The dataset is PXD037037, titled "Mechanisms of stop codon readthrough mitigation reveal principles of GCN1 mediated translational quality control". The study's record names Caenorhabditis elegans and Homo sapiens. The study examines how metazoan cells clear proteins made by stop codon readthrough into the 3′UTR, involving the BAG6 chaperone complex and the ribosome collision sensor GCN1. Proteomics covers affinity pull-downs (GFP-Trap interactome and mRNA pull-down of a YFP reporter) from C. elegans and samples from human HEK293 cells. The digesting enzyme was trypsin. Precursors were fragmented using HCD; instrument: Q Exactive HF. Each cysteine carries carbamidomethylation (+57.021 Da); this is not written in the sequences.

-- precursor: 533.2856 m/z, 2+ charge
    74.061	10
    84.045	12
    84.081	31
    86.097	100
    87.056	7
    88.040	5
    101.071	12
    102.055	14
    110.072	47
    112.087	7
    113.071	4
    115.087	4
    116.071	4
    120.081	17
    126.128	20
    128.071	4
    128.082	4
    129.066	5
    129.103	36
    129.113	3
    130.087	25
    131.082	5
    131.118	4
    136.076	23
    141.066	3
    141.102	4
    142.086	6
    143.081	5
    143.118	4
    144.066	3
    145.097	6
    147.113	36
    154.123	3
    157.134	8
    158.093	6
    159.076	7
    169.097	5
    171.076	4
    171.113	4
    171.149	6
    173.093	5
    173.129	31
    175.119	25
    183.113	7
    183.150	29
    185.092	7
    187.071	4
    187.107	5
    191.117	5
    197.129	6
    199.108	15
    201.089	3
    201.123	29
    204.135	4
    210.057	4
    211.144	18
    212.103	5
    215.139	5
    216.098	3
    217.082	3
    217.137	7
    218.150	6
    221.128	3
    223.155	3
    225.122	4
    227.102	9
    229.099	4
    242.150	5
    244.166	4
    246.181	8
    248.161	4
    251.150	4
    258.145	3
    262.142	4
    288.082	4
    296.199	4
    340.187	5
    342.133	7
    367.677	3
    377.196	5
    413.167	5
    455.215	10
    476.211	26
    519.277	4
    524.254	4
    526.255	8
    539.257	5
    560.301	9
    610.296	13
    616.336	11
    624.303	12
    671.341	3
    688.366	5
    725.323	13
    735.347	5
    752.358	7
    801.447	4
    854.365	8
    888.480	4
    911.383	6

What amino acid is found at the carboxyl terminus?
Lysine (K)

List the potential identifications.
LSLQSSM[+15.9949]GVK
Assignment confidence: 99%
Alternatives: none

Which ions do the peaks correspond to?
86.097 → Imm-L/I
129.103 → y1-H2O
147.113 → y1
173.129 → a2
84.081 → Imm-K-NH3
201.123 → b2
130.087 → y1-NH3
624.303 → y6
84.045 → Imm-Q-NH3
101.071 → Imm-Q
616.336 → b6
560.301 → y6-CH4SO
246.181 → y2
183.113 → b2-H2O
752.358 → y7
688.366 → y7-CH4SO
888.480 → y9-CH4SO
296.199 → b3-H2O
801.447 → y8-CH4SO
367.677 → y7-H2O^2

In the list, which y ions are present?
y1, y2, y6 and y7.

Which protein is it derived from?
CYTH domain-containing protein (CELE_F35D11.4, Q20034, Caenorhabditis elegans), residues 92 to 101.